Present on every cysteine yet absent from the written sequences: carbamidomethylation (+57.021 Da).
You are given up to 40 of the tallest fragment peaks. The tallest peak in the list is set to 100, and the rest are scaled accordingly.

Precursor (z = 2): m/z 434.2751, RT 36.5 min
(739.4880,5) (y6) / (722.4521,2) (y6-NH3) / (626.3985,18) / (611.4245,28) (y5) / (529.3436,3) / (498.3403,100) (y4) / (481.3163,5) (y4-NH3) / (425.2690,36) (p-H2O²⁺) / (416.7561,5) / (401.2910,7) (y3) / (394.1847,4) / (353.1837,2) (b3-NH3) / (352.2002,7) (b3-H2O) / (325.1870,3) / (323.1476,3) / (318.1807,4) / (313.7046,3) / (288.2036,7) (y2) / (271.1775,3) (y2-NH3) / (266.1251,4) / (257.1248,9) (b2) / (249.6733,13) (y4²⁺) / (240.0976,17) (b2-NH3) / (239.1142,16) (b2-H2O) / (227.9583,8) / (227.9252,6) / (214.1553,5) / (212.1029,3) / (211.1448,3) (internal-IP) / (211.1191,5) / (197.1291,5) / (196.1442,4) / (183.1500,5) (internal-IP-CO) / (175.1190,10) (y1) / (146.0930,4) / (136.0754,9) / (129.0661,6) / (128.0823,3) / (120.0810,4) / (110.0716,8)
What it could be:
  QQIPILR, probability 99%
Modifications: none
Explained intensity: 70%
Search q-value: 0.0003
Observed mass: 866.536 Da
Residues the ladder does not order: none

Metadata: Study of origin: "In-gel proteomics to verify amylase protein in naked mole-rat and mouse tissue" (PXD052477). Species listed for the study: Mus musculus and Heterocephalus glaber. Recorded for this sample: extract: in-gel tryptic digest. Protease for the digest: trypsin. Instrument used: Orbitrap Exploris 480. Fragmentation used: HCD.